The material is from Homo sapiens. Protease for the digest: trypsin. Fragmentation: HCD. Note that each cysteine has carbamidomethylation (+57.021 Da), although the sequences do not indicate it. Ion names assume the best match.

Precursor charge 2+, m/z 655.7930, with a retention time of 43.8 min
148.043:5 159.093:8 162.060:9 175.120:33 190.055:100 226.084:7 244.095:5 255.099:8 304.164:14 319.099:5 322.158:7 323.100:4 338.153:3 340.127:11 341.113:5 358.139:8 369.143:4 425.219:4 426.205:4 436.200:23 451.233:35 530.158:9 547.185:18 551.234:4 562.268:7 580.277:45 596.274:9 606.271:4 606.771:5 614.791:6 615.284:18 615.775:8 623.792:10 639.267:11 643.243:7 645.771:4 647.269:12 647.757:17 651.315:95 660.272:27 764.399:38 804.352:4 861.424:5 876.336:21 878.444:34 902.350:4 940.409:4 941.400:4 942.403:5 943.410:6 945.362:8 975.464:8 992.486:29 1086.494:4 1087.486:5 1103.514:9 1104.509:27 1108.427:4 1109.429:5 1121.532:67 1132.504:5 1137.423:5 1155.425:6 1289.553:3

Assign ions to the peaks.
y_1 +R = 175.12, y_2 +E = 304.16, y_3 +F = 451.23, y_4 +E = 580.28, y_5 +A = 651.32, y_6 +L = 764.40, y_7 +N = 878.44, y_8 +N = 992.49, y_9 +E = 1121.53, b_1 +[Acetyl]-M[Oxidation] = 190.06, b_2 +E = 319.10, b_4 +NN = 547.19, b_5 +L = 660.27, y_4-18 = 562.27, y_7-17 = 861.42, y_8-17 = 975.46, y_9-18 = 1103.51, y_9-17 = 1104.51, b_2-64 = 255.10, b_3-64 = 369.14, b_4-17 = 530.16, b_5-64 = 596.27, b_5-17 = 643.24, a_1 = 162.06, prec-64(2+) = 623.79, EN-18 internal = 226.08, EN internal = 244.10, ENN-18 internal = 340.13, ENN internal = 358.14

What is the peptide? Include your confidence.
[Acetyl]-M[Oxidation]ENNLAEFER
How sure: confident, 99%
Other contenders: none close